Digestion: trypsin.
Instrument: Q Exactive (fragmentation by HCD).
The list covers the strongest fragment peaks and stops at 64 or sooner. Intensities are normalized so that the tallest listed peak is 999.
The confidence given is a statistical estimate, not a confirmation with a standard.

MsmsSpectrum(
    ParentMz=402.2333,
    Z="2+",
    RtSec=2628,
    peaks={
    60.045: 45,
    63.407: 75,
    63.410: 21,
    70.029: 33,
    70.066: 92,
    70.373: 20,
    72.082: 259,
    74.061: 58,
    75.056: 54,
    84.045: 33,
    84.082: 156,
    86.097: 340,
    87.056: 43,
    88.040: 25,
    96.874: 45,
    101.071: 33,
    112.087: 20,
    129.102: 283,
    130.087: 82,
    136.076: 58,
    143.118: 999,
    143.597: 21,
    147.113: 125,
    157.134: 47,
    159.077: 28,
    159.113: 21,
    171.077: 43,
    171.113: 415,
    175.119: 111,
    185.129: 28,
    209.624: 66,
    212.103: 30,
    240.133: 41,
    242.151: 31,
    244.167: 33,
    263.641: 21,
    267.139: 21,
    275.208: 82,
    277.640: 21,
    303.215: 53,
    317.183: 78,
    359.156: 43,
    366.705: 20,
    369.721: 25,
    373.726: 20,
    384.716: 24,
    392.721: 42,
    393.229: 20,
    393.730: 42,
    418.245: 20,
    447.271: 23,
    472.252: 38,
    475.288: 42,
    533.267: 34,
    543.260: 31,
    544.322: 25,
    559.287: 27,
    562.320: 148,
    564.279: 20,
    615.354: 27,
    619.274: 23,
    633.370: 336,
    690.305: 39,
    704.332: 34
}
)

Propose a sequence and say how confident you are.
{"GIASAEKK": "90%"}

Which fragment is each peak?
S immonium (60.045), E-H2O immonium (84.045), K-NH3 immonium (84.082), L/I immonium (86.097), y1-H2O (129.102), y1-NH3 (130.087), a2 (143.118), y1 (147.113), internal-IA-CO (157.134), internal-AS (159.077), b2 (171.113), internal-IA (185.129), b3 (242.151), y2 (275.208), y6^2+ (317.183), internal-ASAE (359.156), y7^2+ (373.726), p-H2O^2+ (393.229), y4 (475.288), y5 (562.320)

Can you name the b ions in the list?
b2 and b3.

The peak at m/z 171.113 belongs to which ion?
The ion at m/z 171.113 is b2, corresponding to the first 2 residues (GI), charge 1+.

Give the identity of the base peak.
m/z 143.118 = a2; the first 2 residues (GI), charge 1+, minus CO.